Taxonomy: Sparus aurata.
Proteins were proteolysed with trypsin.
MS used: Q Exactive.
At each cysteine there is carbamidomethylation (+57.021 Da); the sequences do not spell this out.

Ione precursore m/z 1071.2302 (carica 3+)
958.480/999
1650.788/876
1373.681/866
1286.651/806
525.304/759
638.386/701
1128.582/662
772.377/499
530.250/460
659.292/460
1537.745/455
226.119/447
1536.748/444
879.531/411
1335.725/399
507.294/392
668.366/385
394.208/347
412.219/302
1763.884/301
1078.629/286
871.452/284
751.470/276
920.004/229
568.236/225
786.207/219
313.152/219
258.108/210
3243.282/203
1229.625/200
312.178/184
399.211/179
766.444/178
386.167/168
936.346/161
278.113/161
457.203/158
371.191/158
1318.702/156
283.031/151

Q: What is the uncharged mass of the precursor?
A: Result 3210.669 Da; calc: (m/z − 1.00728) × 3.

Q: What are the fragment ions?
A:
312.18	y2 +HR
399.21	y3 +S
530.25	y4 +M
659.29	y5 +E
772.38	y6 +L
871.45	y7 +V
958.48	y8 +S
1128.58	y10 +GI
1229.63	y11 +T
1286.65	y12 +G
1373.68	y13 +S
1536.75	y14 +Y
1650.79	y15 +N
1763.88	y16 +L
525.30	b5
638.39	b6 +L
751.47	b7 +L
879.53	b8 +Q
1078.63	b10 +AQ
1335.73	b12 +QE
507.29	b5-H2O
1318.70	b12-NH3
226.12	internal PQ
258.11	internal QE
278.11	internal NY
313.15	internal PQS
371.19	internal QEL
386.17	internal QQE
412.22	internal PQSV
457.20	internal AQQE
1537.75	y14 iso1

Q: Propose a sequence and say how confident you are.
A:
1) IPQSVLLQAQQELLNYSGTGISVLEMSHR	98%

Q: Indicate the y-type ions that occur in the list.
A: y2, y3, y4, y5, y6, y7, y8, y10, y11, y12, y13, y14, y15 and y16.

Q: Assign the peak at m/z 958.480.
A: Identity of m/z 958.480: y8 - the last 8 residues (SVLEMSHR), charge 1+.